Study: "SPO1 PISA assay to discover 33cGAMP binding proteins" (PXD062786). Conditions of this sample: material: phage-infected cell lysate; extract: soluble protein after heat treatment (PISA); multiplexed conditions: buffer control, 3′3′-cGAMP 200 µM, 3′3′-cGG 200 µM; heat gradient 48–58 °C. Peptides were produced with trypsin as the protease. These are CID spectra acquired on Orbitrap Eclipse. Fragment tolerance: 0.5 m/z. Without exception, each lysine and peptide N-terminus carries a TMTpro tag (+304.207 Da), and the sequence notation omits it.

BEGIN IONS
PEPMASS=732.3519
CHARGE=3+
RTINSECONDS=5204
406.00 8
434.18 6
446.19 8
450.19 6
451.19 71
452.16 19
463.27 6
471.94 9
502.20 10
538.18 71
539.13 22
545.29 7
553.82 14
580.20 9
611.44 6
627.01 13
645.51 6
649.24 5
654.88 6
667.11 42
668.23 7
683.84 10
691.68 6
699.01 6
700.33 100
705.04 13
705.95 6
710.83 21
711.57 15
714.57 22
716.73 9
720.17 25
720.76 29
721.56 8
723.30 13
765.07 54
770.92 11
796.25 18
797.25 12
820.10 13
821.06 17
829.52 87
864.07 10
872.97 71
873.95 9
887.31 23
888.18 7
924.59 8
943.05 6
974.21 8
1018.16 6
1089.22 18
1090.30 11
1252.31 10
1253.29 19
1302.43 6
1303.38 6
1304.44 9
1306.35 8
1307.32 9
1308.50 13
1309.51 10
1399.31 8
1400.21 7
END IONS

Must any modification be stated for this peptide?
Yes, the peptide is modified: oxidation on M9.

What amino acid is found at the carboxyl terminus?
The residue is lysine (K).

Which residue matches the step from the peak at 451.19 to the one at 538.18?
With a residue mass of 87.03, serine (S) matches the gap of 86.99.

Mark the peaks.
434.18 = y1-NH3; 451.19 = y1; 538.18 = y2; 539.13 = y2 M+1; 553.82 = y6 2+; 580.20 = b2; 611.44 = y7 2+; 627.01 = b8 2+; 649.24 = y3-H2O; 654.88 = y8 2+; 667.11 = y3; 668.23 = y3 M+1; 700.33 = b9 2+; 765.07 = b10 2+; 770.92 = y10-H2O 2+; 796.25 = y4; 829.52 = b11 2+; 872.97 = b12 2+; 887.31 = b5; 888.18 = b5 M+1; 974.21 = b6; 1252.31 = b8; 1308.50 = y8; 1309.51 = y8 M+1

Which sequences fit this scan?
#1 FQGSYSDYM(+15.99)EESK, probability 99%

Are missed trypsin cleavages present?
No missed sites.

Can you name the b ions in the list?
b2, b5, b6, b8, b9, b10, b11 and b12.

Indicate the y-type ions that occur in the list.
y1, y2, y3, y4, y6, y7 and y8.

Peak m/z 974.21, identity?
For m/z 974.21, the assignment is b6: the first 6 residues (FQGSYS), charge 1+.